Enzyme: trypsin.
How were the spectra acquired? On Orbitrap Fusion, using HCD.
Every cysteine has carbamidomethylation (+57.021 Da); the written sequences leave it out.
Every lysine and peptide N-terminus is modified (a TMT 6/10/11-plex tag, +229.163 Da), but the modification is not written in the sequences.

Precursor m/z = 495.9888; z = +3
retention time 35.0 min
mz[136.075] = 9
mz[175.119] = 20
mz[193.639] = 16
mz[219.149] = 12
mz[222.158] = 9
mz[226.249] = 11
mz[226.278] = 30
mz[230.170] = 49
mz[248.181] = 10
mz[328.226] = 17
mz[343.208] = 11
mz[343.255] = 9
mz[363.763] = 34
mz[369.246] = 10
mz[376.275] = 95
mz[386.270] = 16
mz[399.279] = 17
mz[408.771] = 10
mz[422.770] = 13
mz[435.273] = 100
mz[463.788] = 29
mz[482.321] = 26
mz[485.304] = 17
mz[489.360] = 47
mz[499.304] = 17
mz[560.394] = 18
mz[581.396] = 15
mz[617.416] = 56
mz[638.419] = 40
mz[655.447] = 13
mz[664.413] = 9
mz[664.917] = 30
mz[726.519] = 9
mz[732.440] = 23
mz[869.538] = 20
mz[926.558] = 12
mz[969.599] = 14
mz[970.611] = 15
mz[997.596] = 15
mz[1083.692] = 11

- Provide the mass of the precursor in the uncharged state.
  1484.945 Da, i.e. (m/z − 1.00728) × 3.

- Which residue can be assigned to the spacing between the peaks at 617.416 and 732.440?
  Spacing 115.024 -> aspartate (D), residue mass 115.027.

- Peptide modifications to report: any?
  No, none to report.

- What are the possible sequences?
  {"RIVGVDGAIK": "confident, 99%"}

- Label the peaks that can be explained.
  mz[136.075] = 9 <none>
mz[175.119] = 20 <none>
mz[193.639] = 16 <b1 2+>
mz[219.149] = 12 <none>
mz[222.158] = 9 <none>
mz[226.249] = 11 <none>
mz[226.278] = 30 <none>
mz[230.170] = 49 <tag ion>
mz[248.181] = 10 <none>
mz[328.226] = 17 <b4 2+>
mz[343.208] = 11 <none>
mz[343.255] = 9 <none>
mz[363.763] = 34 <none>
mz[369.246] = 10 <b5-NH3 2+>
mz[376.275] = 95 <y1>
mz[386.270] = 16 <b1>
mz[399.279] = 17 <none>
mz[408.771] = 10 <none>
mz[422.770] = 13 <none>
mz[435.273] = 100 <b6 2+>
mz[463.788] = 29 <b7 2+>
mz[482.321] = 26 <b2-NH3>
mz[485.304] = 17 <y8-H2O 2+>
mz[489.360] = 47 <y2>
mz[499.304] = 17 <b8 2+>
mz[560.394] = 18 <y3>
mz[581.396] = 15 <b3-NH3>
mz[617.416] = 56 <y4>
mz[638.419] = 40 <b4-NH3>
mz[655.447] = 13 <b4>
mz[664.413] = 9 <none>
mz[664.917] = 30 <none>
mz[726.519] = 9 <none>
mz[732.440] = 23 <y5>
mz[869.538] = 20 <b6>
mz[926.558] = 12 <b7>
mz[969.599] = 14 <y8-H2O>
mz[970.611] = 15 <none>
mz[997.596] = 15 <b8>
mz[1083.692] = 11 <none>